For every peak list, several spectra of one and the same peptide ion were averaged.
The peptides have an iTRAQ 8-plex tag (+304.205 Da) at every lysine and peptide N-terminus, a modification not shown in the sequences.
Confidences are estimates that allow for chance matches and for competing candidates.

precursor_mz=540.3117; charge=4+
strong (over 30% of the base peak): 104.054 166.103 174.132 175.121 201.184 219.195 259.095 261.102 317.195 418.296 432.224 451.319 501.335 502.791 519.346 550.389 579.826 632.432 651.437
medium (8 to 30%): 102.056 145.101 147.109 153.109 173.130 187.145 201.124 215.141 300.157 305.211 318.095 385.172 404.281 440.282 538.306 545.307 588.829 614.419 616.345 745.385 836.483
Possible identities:
1) LTLMSDDLTNVTVK | good
Modifications: only the fixed ones
Bonds covered: 6 of 13
Taxon: Escherichia coli
Marked peaks: 451.319 (y1), 550.389 (y2), 651.437 (y3), 418.296 (b1), 519.346 (b2), 632.432 (b3), 501.335 (b2-H2O), 614.419 (b3-H2O), 318.095 (internal SDD), 104.054 (immonium M), 305.211 (intact tag)

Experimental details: Species of origin: Escherichia coli. Fragmentation used: HCD.